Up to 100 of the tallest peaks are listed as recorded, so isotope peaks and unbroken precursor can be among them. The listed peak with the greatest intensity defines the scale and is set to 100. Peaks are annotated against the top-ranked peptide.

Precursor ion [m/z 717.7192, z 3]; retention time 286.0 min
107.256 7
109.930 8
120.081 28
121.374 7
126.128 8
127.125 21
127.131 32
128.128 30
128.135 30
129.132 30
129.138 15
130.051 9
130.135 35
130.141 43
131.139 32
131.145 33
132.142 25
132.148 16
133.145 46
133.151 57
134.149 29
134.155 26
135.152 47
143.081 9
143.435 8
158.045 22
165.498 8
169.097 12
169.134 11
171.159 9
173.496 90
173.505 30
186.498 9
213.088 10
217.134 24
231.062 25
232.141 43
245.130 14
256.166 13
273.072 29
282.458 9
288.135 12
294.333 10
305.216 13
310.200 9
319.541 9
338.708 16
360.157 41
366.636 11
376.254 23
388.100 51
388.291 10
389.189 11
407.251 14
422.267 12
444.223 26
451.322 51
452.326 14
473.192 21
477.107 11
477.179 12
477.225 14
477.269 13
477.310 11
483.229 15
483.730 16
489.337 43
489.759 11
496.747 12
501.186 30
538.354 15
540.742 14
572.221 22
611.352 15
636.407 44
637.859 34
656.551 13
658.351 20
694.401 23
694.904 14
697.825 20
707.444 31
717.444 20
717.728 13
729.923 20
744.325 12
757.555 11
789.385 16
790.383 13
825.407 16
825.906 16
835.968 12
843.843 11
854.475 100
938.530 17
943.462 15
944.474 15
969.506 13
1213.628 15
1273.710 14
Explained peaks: 854.48 y8+; 133.15 reporter; 135.15 reporter; 133.15 reporter; 636.41 b3+; 489.34 b2+; 130.14 reporter; 232.14 y2+; 360.16 int(PFD); 130.14 reporter; 131.15 reporter; 127.13 reporter; 131.14 reporter; 707.44 b4+; 129.13 reporter; 128.14 reporter; 128.13 reporter; 134.15 reporter; 120.08 immonium F; 134.16 reporter; 444.22 y4+; 132.14 reporter; 376.25 b1+; 127.13 reporter; 658.35 y6+; 938.53 b7+; 132.15 reporter; 129.14 reporter; 1213.63 y11+; 305.22 cleaved tag; 969.51 y9+; 126.13 reporter
Top candidate: [TMTpro]-AIFASGSPFDPVTLPDGR
Certainty: high
Could also be: none in contention
Elemental formula: C92[13C]7H152N22[15N]2O29
Precursor error: +1.2 ppm
Matched intensity: 47%
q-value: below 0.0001
Protein match: NADP-dependent malic enzyme (Me1, P06801)
Residues: 428-445
Species: Mus musculus
Precursor neutral mass: 2150.136 Da
Stretches of unproven order: S5-S7, P8-F9, P11-V12, T13-L14, P15-D16, G17-R18

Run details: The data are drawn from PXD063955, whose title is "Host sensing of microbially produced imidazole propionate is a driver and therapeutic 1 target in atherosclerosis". The material is from Mus musculus. The protease used was trypsin. Spectra were acquired by HCD fragmentation; the instrument was Orbitrap Fusion.